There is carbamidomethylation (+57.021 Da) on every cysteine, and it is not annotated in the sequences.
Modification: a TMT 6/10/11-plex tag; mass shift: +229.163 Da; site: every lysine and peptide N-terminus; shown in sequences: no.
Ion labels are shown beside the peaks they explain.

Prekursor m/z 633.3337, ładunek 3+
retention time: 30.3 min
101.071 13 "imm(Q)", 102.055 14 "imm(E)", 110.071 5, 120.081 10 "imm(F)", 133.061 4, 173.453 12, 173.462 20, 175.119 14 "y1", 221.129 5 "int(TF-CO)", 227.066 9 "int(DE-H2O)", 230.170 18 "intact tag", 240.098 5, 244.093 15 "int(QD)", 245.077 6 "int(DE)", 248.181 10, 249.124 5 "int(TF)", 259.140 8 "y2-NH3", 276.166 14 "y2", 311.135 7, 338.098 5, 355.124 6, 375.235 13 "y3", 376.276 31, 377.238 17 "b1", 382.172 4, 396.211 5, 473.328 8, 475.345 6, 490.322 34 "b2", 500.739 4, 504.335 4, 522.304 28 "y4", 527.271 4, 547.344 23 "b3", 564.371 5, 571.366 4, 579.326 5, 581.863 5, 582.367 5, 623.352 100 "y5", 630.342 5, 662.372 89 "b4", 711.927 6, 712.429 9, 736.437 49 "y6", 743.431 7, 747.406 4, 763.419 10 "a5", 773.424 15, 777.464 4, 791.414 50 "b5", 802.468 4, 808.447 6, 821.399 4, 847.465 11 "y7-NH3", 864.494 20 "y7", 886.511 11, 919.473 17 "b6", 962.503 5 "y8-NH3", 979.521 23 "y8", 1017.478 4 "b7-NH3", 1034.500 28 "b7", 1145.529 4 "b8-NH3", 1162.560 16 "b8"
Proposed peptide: FLGDEQDQITFVTR
Confidence in the match: 0.99
Molecular formula: C82[13C]4H133N20[15N]O27
Matched intensity: 74%
Bond coverage: 13 of 13
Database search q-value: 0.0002
From protein: E3 ubiquitin-protein ligase HUWE1 (HUWE1, Q7Z6Z7)
Residues: 418-431
Organism: Homo sapiens
Observed mass: 1896.979 Da

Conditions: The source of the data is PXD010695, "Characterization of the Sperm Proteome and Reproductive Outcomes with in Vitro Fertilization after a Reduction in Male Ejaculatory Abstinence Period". Taxon: Homo sapiens. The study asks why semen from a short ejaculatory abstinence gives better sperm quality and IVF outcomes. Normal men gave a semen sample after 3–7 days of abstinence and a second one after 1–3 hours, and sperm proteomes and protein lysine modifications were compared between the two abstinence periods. The protease used was trypsin. The measurements used Orbitrap Fusion as the mass spectrometer and HCD for fragmentation.